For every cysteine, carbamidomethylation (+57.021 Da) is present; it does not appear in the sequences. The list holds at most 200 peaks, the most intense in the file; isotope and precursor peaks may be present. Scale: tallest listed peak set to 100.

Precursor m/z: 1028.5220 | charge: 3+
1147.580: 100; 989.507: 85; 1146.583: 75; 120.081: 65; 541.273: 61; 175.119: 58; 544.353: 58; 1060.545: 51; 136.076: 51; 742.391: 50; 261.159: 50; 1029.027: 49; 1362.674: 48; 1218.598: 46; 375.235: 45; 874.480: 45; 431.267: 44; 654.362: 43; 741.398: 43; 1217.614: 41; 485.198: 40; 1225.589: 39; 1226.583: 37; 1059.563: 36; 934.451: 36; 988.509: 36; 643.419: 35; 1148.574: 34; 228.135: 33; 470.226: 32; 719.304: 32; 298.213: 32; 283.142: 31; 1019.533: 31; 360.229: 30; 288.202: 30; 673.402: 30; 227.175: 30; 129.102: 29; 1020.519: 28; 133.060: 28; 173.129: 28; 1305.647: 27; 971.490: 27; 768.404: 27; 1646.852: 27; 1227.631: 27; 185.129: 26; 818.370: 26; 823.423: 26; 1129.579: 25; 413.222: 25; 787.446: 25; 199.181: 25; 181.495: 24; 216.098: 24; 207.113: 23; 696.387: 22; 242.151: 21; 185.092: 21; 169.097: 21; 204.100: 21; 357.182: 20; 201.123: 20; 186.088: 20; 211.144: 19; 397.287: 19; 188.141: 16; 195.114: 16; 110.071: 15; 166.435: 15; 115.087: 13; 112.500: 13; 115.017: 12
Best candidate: LFVALVQEQQASSSSFGSASANSNANLSIR
Probability correct: 0.99
Next best: none close
Molecular formula: C131H211N39O47
Matched intensity: 38%
Cleavages seen: 15 of 29
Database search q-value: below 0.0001
Observed mass: 3082.544 Da
Marked peaks: 120.081 = immonium F, 175.119 = y1, 216.098 = GSA internal, 261.159 = b2, 288.202 = y2, 360.229 = b3, 375.235 = y3, 431.267 = b4, 544.353 = b5, 643.419 = b6, 673.402 = y6, 787.446 = y7, 874.480 = y8, 971.490 = y9-NH3, 988.509 = y9, 1059.563 = y10, 1129.579 = y11-NH3, 1146.583 = y11, 1147.580 = y11 13C, 1148.574 = y11 13C2, 1217.614 = y12, 1362.674 = y27++

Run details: Origin (species): Toxoplasma gondii ME49. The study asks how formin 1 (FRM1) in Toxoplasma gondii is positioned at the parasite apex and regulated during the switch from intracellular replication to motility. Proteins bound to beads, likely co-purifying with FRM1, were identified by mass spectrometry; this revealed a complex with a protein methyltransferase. Sample conditions: strain: ME49; extract: in-gel tryptic digest. Enzyme used for proteolysis: trypsin. Acquired on Orbitrap Eclipse.